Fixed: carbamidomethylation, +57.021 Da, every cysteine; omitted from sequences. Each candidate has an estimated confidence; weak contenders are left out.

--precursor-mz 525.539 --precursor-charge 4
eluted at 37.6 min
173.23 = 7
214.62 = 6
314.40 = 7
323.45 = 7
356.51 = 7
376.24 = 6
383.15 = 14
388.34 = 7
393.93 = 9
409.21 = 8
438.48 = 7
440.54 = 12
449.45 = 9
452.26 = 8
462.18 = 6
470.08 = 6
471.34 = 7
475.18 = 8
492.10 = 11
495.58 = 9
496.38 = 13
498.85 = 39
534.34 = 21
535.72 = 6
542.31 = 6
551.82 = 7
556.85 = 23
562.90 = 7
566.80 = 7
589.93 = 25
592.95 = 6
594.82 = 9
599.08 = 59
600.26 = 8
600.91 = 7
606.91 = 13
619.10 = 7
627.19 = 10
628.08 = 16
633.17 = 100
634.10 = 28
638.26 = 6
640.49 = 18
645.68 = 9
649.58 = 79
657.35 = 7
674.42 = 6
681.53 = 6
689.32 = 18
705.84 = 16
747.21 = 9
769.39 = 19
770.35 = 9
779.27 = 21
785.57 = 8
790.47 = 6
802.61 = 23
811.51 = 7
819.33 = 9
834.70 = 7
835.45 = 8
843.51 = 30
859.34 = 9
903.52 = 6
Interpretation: AKTIQM[+15.9949]LTEAVKEGSLHAR [0.99]
Chemical formula: C89H155N27O29S | Monoisotopic mass: 2098.1205 Da | Intensity explained: 46% | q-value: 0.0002 | Protein match: Ryanodine receptor 2 (Ryr2, E9Q401) | Position in protein: 1790-1808 | Taxon: Mus musculus
Peaks accounted for:
- y(3) +HAR, 383.15
- y(4) +L, 496.38
- y(6) +GS, 640.49
- y(7) +E, 769.39
- y(8)^2+ +K, 449.45
- y(9)^2+ +V, 498.85
- y(10)^2+ +A, 534.34
- y(11)^2+ +E, 599.08
- y(12)^2+ +T, 649.58
- y(13)^2+ +L, 705.84
- y(14)^2+ +M[+15.9949], 779.27
- y(15)^2+ +Q, 843.51
- b(5), 542.31
- b(6) +M[+15.9949], 689.32
- b(8) +LT, 903.52
- b(8)^2+, 452.26
- b(16)^2+, 859.34
- b(15)^2+ or b(7), 802.61
- y(7) M+1, 770.35

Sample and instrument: The sample originates from Mus musculus. The study maps proteins that bind the cardiac ryanodine receptor RyR2 in mouse ventricles and asks how phosphorylation at serine 2814 changes these interactions. Wild-type ventricular lysates were pulled down with anti-RyR2 antibody, IgG isotype control or beads only. Parallel anti-RyR2 pull-downs were done from wild-type, S2814A (non-phosphorylatable) and S2814D (phosphomimetic) knock-in mice. Experimental condition: material: heart ventricle lysate. Protein cleavage by trypsin. Note that the data were acquired on LTQ Orbitrap Discovery with CID fragmentation. Expect fragment mass errors of up to 0.5 m/z.